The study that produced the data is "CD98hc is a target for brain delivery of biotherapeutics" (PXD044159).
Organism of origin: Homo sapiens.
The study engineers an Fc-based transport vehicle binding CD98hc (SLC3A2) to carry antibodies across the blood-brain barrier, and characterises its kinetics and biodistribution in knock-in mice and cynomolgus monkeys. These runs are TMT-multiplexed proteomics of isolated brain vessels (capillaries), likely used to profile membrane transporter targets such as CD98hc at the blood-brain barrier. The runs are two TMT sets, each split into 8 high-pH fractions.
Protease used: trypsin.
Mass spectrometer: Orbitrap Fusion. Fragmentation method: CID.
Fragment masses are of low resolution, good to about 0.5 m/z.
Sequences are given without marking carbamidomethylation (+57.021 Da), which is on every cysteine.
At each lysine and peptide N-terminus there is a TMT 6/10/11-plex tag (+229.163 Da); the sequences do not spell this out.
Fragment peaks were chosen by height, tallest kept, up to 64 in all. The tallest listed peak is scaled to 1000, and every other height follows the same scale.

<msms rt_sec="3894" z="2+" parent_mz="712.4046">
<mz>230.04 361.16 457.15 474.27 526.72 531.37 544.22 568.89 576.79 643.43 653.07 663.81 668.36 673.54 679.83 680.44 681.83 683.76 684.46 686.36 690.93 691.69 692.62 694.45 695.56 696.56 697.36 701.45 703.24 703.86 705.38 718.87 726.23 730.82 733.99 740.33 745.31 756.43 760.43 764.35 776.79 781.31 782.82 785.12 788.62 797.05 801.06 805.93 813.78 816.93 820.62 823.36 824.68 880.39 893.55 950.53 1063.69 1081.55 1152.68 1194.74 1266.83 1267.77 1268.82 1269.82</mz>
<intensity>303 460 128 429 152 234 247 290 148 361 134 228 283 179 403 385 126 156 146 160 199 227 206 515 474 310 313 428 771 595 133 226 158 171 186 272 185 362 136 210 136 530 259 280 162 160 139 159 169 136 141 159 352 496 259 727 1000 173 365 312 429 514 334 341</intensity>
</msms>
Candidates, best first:
#1 MLGHLVSNAPR: very high
Mods: only the fixed ones
Chemical formula: C59[13C]4H107N18[15N]O16S
Monoisotopic mass: 1422.7968 Da
Taxon: Homo sapiens
Order not shown by the fragments: P10-R11
Annotated peaks: 361.16 -> b1; 457.15 -> y4; 474.27 -> b2; 531.37 -> b3; 544.22 -> y5; 576.79 -> b9 2+; 643.43 -> y6; 668.36 -> b4; 703.24 -> precursor-H2O 2+; 756.43 -> y7; 781.31 -> b5; 880.39 -> b6; 893.55 -> y8; 950.53 -> y9; 1063.69 -> y10; 1081.55 -> b8; 1152.68 -> b9